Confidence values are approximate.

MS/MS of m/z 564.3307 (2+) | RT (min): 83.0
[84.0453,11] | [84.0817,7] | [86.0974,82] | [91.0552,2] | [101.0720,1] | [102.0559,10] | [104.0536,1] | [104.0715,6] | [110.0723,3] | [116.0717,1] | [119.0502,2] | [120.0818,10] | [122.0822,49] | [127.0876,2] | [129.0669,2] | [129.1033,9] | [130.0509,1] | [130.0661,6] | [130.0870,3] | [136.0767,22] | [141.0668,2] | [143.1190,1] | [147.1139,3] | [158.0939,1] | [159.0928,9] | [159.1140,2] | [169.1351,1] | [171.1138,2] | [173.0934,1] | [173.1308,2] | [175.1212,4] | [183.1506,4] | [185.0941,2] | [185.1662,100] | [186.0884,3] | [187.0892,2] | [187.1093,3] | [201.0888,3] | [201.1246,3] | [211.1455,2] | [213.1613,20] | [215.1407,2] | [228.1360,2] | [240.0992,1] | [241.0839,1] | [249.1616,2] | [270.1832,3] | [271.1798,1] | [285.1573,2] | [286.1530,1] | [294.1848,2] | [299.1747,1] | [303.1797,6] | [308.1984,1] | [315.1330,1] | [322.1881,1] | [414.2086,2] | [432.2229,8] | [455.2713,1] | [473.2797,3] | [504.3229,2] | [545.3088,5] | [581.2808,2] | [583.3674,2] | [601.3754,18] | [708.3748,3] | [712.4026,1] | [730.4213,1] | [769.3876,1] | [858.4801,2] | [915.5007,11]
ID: VIGGAEPPLFK (prob. 99%)
PTMs: none; Molecular formula: C54H86N12O14; Theoretical neutral mass: 1126.6386 Da; Mass error: +7.3 ppm; Bond coverage: 7 of 10; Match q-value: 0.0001
Ions assigned: {"84.0453": "Imm-E-H2O", "84.0817": "Imm-K-NH3", "86.0974": "Imm-L/I", "101.0720": "int(GA-CO)", "102.0559": "Imm-E", "120.0818": "Imm-F", "129.0669": "int(GA)", "129.1033": "y1-H2O", "130.0870": "y1-NH3", "143.1190": "int(IG-CO)", "147.1139": "y1", "171.1138": "int(IG)", "173.0934": "int(AE-CO)", "183.1506": "int(PL-CO)", "185.1662": "a2", "186.0884": "int(GGA)", "201.0888": "int(AE)", "211.1455": "int(PL)", "213.1613": "b2", "228.1360": "int(IGG)", "270.1832": "b3", "294.1848": "y2", "299.1747": "int(IGGA)", "308.1984": "int(PPL)", "315.1330": "int(GGAE)", "455.2713": "int(PPLF)", "504.3229": "y4", "601.3754": "y5", "712.4026": "y6-H2O", "730.4213": "y6", "858.4801": "y8", "915.5007": "y9"}

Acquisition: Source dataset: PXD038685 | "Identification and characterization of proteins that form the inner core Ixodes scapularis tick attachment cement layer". The study's record names Ixodes scapularis and Oryctolagus cuniculus. Experimental condition: extract: urea protein extract, trypsin digest. Protease used: trypsin. The instrument was Q Exactive HF.